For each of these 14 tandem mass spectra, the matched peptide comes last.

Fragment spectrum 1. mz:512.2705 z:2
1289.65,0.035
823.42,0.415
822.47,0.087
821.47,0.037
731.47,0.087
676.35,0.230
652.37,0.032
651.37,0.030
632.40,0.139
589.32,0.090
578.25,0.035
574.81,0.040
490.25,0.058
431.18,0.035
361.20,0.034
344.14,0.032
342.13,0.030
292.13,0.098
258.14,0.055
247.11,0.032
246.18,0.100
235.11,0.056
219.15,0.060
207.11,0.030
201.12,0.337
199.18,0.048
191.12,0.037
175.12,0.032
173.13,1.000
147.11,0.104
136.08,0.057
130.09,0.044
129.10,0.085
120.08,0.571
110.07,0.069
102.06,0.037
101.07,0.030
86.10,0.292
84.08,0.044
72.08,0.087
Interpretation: SLFSVEDVK
Posterior probability: 0.99
Alternative assignments: none in contention
Ions assigned: {"147.11": "y(1)", "246.18": "y(2)", "490.25": "y(4)", "589.32": "y(5)", "676.35": "y(6)", "823.42": "y(7)", "201.12": "b(2)", "129.10": "y(1)-H2O", "130.09": "y(1)-NH3", "173.13": "a(2)", "207.11": "int(FS-CO)", "235.11": "int(FS)", "344.14": "int(VED)", "431.18": "int(SVED)", "72.08": "imm(V)", "84.08": "imm(K-NH3)", "86.10": "imm(L/I)", "102.06": "imm(E)", "120.08": "imm(F)"}

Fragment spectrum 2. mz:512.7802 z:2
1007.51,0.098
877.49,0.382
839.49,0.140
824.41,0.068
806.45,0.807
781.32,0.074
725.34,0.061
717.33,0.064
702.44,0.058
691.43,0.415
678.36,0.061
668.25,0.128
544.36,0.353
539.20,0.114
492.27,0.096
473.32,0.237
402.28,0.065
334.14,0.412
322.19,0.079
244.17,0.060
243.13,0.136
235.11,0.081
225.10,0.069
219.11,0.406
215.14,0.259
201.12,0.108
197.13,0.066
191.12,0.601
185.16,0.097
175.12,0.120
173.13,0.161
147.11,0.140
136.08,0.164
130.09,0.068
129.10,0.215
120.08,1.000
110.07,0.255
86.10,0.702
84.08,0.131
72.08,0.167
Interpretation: FADFAAVRK
Posterior probability: 0.99
Alternative assignments: none in contention
Ions assigned: {"147.11": "y(1)", "402.28": "y(3)", "473.32": "y(4)", "544.36": "y(5)", "691.43": "y(6)", "806.45": "y(7)", "877.49": "y(8)", "219.11": "b(2)", "334.14": "b(3)", "129.10": "y(1)-H2O", "130.09": "y(1)-NH3", "191.12": "a(2)", "72.08": "imm(V)", "84.08": "imm(K-NH3)", "120.08": "imm(F)"}

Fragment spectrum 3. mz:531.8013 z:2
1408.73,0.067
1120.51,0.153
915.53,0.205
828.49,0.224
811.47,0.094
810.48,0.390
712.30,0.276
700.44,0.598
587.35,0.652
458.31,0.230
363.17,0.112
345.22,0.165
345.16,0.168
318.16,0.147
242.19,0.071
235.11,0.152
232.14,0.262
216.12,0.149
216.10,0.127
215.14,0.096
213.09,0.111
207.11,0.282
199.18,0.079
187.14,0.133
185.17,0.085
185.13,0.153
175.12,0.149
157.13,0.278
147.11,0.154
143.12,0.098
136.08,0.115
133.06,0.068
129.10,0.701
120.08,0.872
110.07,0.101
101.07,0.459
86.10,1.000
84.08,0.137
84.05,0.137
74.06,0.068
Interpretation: FSQIELIGR
Posterior probability: 0.99
Alternative assignments: none in contention
Ions assigned: {"175.12": "y(1)", "232.14": "y(2)", "345.22": "y(3)", "458.31": "y(4)", "587.35": "y(5)", "700.44": "y(6)", "828.49": "y(7)", "915.53": "y(8)", "235.11": "b(2)", "363.17": "b(3)", "810.48": "y(7)-H2O", "811.47": "y(7)-NH3", "345.16": "b(3)-H2O", "207.11": "a(2)", "216.10": "int(SQ)", "84.05": "imm(E-H2O)", "86.10": "imm(L/I)", "101.07": "imm(Q)", "120.08": "imm(F)"}

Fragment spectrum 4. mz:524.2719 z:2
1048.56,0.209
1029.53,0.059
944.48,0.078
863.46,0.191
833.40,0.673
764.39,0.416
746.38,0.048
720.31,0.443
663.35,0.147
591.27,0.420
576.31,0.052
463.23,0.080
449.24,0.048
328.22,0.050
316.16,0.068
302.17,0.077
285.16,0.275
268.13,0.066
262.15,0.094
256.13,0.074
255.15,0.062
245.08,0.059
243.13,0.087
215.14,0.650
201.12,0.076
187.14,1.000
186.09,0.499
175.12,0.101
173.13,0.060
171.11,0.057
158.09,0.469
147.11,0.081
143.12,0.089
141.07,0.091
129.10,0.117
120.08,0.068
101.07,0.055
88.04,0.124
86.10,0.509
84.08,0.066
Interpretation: TILEQSNSR
Posterior probability: 0.90
Alternative assignments: none in contention
Ions assigned: {"175.12": "y(1)", "262.15": "y(2)", "463.23": "y(4)", "720.31": "y(6)", "833.40": "y(7)", "215.14": "b(2)", "328.22": "b(3)", "158.09": "y(1)-NH3", "187.14": "a(2)", "243.13": "int(LE)", "86.10": "imm(L/I)", "101.07": "imm(Q)"}

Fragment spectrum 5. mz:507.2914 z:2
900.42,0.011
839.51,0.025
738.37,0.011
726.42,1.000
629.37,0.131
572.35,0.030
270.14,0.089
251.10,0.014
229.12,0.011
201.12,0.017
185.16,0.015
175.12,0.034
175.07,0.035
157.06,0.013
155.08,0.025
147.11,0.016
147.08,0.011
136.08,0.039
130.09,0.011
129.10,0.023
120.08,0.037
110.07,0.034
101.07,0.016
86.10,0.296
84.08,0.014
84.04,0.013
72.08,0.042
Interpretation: SSLPGGGGLIR
Posterior probability: 0.99
Alternative assignments: none in contention
Ions assigned: {"175.12": "y(1)", "572.35": "y(6)", "629.37": "y(7)", "726.42": "y(8)", "839.51": "y(9)", "175.07": "b(2)", "157.06": "b(2)-H2O", "270.14": "b(3)-H2O", "147.08": "a(2)", "155.08": "int(PG)", "201.12": "int(SL)", "86.10": "imm(L/I)"}

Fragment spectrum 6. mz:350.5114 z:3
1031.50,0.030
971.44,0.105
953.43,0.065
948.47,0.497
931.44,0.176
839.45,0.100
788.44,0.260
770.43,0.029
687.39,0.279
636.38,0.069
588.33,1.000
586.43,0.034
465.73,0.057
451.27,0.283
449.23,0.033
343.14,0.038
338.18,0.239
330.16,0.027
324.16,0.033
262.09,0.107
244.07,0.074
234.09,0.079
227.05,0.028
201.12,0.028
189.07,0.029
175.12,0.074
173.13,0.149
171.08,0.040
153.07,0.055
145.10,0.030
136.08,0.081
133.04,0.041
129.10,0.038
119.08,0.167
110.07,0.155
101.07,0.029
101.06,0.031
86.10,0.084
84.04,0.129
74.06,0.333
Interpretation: TC[+57.0215]TVHIYR
Posterior probability: 0.99
Alternative assignments: none in contention
Ions assigned: {"175.12": "y(1)", "338.18": "y(2)", "451.27": "y(3)", "588.33": "y(4)", "687.39": "y(5)", "788.44": "y(6)", "948.47": "y(7)", "262.09": "b(2)", "770.43": "y(6)-H2O", "931.44": "y(7)-NH3", "465.73": "y(7)-H2O(2+)", "244.07": "b(2)-H2O", "74.06": "a(1)", "234.09": "a(2)", "173.13": "int(TV-CO)", "201.12": "int(TV)", "86.10": "imm(L/I)", "110.07": "imm(H)", "133.04": "imm(C(cam))", "136.08": "imm(Y)"}

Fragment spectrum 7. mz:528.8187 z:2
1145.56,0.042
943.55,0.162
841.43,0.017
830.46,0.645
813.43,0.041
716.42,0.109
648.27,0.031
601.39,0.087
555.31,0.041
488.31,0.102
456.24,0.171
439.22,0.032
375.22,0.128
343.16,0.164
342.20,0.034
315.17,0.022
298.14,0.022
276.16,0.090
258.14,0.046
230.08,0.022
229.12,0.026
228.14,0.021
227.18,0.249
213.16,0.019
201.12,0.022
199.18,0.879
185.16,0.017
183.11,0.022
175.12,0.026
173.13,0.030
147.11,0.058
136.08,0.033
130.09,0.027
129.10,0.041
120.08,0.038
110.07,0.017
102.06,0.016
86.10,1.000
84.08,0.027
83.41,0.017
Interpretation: LLNDLLVEK
Posterior probability: 0.99
Alternative assignments: none in contention
Ions assigned: {"147.11": "y(1)", "276.16": "y(2)", "375.22": "y(3)", "488.31": "y(4)", "601.39": "y(5)", "716.42": "y(6)", "830.46": "y(7)", "943.55": "y(8)", "227.18": "b(2)", "456.24": "b(4)", "129.10": "y(1)-H2O", "130.09": "y(1)-NH3", "258.14": "y(2)-H2O", "813.43": "y(7)-NH3", "439.22": "b(4)-NH3", "199.18": "a(2)", "185.16": "int(LV-CO)", "201.12": "int(DL-CO)", "213.16": "int(LV)", "228.14": "int(LN)", "229.12": "int(DL)", "230.08": "int(ND)", "342.20": "int(DLL)", "343.16": "int(LND)", "84.08": "imm(K-NH3)", "86.10": "imm(L/I)", "102.06": "imm(E)"}

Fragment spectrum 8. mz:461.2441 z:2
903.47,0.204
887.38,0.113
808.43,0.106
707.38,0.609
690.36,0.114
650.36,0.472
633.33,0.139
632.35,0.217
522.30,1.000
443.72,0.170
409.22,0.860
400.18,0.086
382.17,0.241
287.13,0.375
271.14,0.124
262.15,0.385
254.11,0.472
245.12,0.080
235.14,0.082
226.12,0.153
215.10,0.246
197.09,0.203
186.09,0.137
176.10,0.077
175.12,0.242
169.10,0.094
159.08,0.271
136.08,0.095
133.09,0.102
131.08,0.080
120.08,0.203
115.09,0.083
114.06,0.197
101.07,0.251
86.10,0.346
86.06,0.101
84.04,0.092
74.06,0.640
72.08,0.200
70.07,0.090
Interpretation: [+42.0106]-ATGQLFSR
Posterior probability: 0.99
Alternative assignments: none in contention
Ions assigned: {"175.12": "y(1)", "262.15": "y(2)", "409.22": "y(3)", "522.30": "y(4)", "650.36": "y(5)", "707.38": "y(6)", "808.43": "y(7)", "114.06": "b(1)", "215.10": "b(2)", "400.18": "b(4)", "245.12": "y(2)-NH3", "632.35": "y(5)-H2O", "633.33": "y(5)-NH3", "690.36": "y(6)-NH3", "197.09": "b(2)-H2O", "254.11": "b(3)-H2O", "382.17": "b(4)-H2O", "86.06": "a(1)", "131.08": "int(TG-CO)", "159.08": "int(TG)", "186.09": "int(GQ)", "287.13": "int(TGQ)", "74.06": "imm(T)", "84.04": "imm(Q-NH3)", "86.10": "imm(L/I)", "101.07": "imm(Q)", "120.08": "imm(F)"}

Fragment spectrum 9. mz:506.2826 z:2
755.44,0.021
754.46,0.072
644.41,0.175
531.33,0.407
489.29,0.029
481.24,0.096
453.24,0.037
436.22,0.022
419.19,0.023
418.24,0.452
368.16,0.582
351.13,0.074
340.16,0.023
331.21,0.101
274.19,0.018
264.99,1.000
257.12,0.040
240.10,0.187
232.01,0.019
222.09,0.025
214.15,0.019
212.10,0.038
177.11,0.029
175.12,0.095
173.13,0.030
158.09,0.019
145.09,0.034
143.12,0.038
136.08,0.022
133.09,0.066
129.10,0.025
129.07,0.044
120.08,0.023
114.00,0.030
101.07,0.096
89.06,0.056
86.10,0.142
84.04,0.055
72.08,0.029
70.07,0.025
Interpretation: [-17.0265]-QQQLLSGVR
Posterior probability: 0.99
Alternative assignments: none in contention
Ions assigned: {"175.12": "y(1)", "274.19": "y(2)", "331.21": "y(3)", "418.24": "y(4)", "531.33": "y(5)", "644.41": "y(6)", "240.10": "b(2)", "368.16": "b(3)", "481.24": "b(4)", "158.09": "y(1)-NH3", "754.46": "y(7)-H2O", "755.44": "y(7)-NH3", "222.09": "b(2)-H2O", "351.13": "b(3)-NH3", "84.04": "a(1)", "212.10": "a(2)", "340.16": "a(3)", "453.24": "a(4)", "257.12": "int(QQ)", "72.08": "imm(V)", "86.10": "imm(L/I)", "101.07": "imm(Q)"}

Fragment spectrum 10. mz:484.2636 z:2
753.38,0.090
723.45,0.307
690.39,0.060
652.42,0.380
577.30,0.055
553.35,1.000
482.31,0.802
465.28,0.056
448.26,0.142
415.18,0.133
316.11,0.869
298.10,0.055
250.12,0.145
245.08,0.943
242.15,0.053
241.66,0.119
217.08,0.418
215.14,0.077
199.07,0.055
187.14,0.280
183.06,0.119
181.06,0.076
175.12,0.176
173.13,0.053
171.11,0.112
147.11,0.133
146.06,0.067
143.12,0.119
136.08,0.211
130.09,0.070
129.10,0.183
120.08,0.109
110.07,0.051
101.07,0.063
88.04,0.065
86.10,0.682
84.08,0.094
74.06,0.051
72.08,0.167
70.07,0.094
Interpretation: DEAVAPPLR
Posterior probability: 0.99
Alternative assignments: none in contention
Ions assigned: {"175.12": "y(1)", "482.31": "y(4)", "241.66": "y(4)(2+)", "553.35": "y(5)", "652.42": "y(6)", "723.45": "y(7)", "245.08": "b(2)", "316.11": "b(3)", "415.18": "b(4)", "465.28": "y(4)-NH3", "298.10": "b(3)-H2O", "88.04": "a(1)", "217.08": "a(2)", "143.12": "int(AV-CO)", "171.11": "int(AV)", "242.15": "int(AVA)", "70.07": "imm(P)", "72.08": "imm(V)", "86.10": "imm(L/I)"}

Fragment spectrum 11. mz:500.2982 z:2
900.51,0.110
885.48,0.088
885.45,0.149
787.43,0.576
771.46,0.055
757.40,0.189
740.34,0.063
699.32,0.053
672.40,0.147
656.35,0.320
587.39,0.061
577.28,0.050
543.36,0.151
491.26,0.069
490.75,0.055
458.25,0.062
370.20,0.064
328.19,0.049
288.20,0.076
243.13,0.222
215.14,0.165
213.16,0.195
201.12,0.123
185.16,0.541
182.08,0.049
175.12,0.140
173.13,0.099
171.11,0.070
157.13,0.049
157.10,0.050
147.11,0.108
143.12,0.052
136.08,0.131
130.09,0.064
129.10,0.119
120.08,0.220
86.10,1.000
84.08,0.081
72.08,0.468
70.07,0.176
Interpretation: VLDEGVVIR
Posterior probability: 0.90
Alternative assignments: none in contention
Ions assigned: {"175.12": "y(1)", "288.20": "y(2)", "543.36": "y(5)", "672.40": "y(6)", "787.43": "y(7)", "900.51": "y(8)", "213.16": "b(2)", "328.19": "b(3)", "185.16": "a(2)", "129.10": "int(GV-CO)", "157.10": "int(GV)", "72.08": "imm(V)", "86.10": "imm(L/I)"}

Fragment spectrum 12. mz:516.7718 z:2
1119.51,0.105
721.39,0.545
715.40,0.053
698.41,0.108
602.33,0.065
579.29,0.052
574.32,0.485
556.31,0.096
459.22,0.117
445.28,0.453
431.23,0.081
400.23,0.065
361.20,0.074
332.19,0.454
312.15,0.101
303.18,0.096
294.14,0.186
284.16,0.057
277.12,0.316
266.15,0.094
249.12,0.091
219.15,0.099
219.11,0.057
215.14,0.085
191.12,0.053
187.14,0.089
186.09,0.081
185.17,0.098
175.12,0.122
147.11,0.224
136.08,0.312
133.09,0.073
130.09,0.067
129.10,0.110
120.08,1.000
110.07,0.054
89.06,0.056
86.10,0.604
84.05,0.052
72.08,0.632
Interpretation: [-17.0265]-QTVFEIGQK
Posterior probability: 0.99
Alternative assignments: none in contention
Ions assigned: {"147.11": "y(1)", "332.19": "y(3)", "445.28": "y(4)", "574.32": "y(5)", "721.39": "y(6)", "361.20": "y(6)(2+)", "312.15": "b(3)", "459.22": "b(4)", "129.10": "y(1)-H2O", "130.09": "y(1)-NH3", "556.31": "y(5)-H2O", "294.14": "b(3)-H2O", "84.05": "a(1)", "284.16": "a(3)", "431.23": "a(4)", "186.09": "int(GQ)", "249.12": "int(FE-CO)", "277.12": "int(FE)", "72.08": "imm(V)", "86.10": "imm(L/I)", "120.08": "imm(F)"}

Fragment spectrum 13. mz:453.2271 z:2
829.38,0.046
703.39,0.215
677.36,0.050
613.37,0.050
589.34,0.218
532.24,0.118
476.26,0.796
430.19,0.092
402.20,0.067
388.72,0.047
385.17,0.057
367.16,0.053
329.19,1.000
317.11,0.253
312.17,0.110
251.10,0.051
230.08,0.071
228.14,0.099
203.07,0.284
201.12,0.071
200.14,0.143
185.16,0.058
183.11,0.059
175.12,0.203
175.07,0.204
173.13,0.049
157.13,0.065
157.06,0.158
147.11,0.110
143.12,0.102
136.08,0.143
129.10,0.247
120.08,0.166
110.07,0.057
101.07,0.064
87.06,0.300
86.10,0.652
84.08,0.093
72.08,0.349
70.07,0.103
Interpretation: SDNLFPGR
Posterior probability: 0.99
Alternative assignments: none in contention
Ions assigned: {"175.12": "y(1)", "329.19": "y(3)", "476.26": "y(4)", "589.34": "y(5)", "703.39": "y(6)", "203.07": "b(2)", "317.11": "b(3)", "430.19": "b(4)", "312.17": "y(3)-NH3", "175.07": "a(2)", "402.20": "a(4)", "200.14": "int(NL-CO)", "228.14": "int(NL)", "230.08": "int(DN)", "70.07": "imm(P)", "86.10": "imm(L/I)", "87.06": "imm(N)", "120.08": "imm(F)"}

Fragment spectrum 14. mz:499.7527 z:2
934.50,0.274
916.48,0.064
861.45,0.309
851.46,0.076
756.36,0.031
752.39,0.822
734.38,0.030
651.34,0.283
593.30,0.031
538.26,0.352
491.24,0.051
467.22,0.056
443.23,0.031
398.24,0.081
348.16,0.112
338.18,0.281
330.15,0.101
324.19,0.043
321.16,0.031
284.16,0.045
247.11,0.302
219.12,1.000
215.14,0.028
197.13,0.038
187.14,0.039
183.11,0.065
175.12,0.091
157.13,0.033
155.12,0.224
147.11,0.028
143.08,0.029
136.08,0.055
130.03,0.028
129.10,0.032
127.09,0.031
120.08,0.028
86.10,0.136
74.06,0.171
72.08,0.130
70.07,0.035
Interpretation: M[+15.9949]VTIAEYR
Posterior probability: 0.99
Alternative assignments: none in contention
Ions assigned: {"175.12": "y(1)", "338.18": "y(2)", "467.22": "y(3)", "538.26": "y(4)", "651.34": "y(5)", "752.39": "y(6)", "851.46": "y(7)", "247.11": "b(2)", "348.16": "b(3)", "321.16": "y(2)-NH3", "734.38": "y(6)-H2O", "183.11": "b(2)-CH4SO", "284.16": "b(3)-CH4SO", "330.15": "b(3)-H2O", "443.23": "b(4)-H2O", "219.12": "a(2)", "491.24": "prec-NH3(2+)", "187.14": "int(TI-CO)", "197.13": "int(TI-H2O)", "215.14": "int(TI)", "72.08": "imm(V)", "74.06": "imm(T)", "86.10": "imm(L/I)", "136.08": "imm(Y)"}

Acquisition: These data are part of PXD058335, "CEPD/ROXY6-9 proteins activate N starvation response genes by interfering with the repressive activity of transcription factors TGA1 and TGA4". Material from Arabidopsis thaliana was analysed. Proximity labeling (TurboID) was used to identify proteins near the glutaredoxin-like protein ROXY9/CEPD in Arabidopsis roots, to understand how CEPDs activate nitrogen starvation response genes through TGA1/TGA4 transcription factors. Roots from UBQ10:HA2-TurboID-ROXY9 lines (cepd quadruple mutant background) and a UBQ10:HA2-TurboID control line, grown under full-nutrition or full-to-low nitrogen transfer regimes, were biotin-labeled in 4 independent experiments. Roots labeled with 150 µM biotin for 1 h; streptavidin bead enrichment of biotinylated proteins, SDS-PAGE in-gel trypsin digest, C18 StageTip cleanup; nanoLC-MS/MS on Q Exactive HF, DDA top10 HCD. Digest: trypsin. Acquisition was done on Q Exactive HF. Where isotope peaks gave a fragment's charge, it was converted to its singly charged m/z.